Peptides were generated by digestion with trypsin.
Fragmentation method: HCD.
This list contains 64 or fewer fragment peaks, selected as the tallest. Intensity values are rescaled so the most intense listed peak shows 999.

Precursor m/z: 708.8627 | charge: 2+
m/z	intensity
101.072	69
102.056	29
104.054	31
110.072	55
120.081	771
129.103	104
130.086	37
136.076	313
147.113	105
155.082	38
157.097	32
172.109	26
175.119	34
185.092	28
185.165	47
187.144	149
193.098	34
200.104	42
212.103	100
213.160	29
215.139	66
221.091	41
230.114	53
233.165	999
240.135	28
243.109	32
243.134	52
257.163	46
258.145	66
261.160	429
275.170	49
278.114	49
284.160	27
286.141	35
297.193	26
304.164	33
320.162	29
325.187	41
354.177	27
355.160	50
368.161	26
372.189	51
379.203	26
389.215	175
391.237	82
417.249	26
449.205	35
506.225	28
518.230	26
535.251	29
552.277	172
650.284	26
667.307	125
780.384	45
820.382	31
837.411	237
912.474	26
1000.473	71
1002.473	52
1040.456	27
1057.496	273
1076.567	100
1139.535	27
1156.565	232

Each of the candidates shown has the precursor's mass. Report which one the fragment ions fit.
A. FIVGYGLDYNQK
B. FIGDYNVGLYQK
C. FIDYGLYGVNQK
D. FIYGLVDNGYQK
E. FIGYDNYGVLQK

It's A: FIVGYGLDYNQK. Tally of matched b and y ions: 12 for A, 4 for B, 5 for C, 4 for D and 4 for E.

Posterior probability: 99%
Identified fragments:
| m/z | ion |
|---|---|
| 101.072 | imm(Q) |
| 120.081 | imm(F) |
| 129.103 | y(1)-H2O |
| 130.086 | y(1)-NH3 |
| 136.076 | imm(Y) |
| 147.113 | y(1) |
| 157.097 | int. VG |
| 185.165 | int. IV-CO |
| 193.098 | int. GY-CO |
| 213.160 | int. IV |
| 221.091 | int. GY |
| 233.165 | a(2) |
| 243.109 | int. NQ |
| 257.163 | y(2)-H2O |
| 258.145 | y(2)-NH3 |
| 261.160 | b(2) |
| 275.170 | y(2) |
| 278.114 | int. YN |
| 286.141 | int. GLD |
| 320.162 | int. VGY |
| 372.189 | y(3)-NH3 |
| 389.215 | y(3) |
| 417.249 | b(4) |
| 449.205 | int. YGLD |
| 506.225 | int. LDYN |
| 535.251 | y(4)-NH3 |
| 552.277 | y(4) |
| 650.284 | y(5)-NH3 |
| 667.307 | y(5) |
| 780.384 | y(6) |
| 820.382 | y(7)-NH3 |
| 837.411 | y(7) |
| 1000.473 | y(8) |
| 1057.496 | y(9) |
| 1139.535 | y(10)-NH3 |
| 1156.565 | y(10) |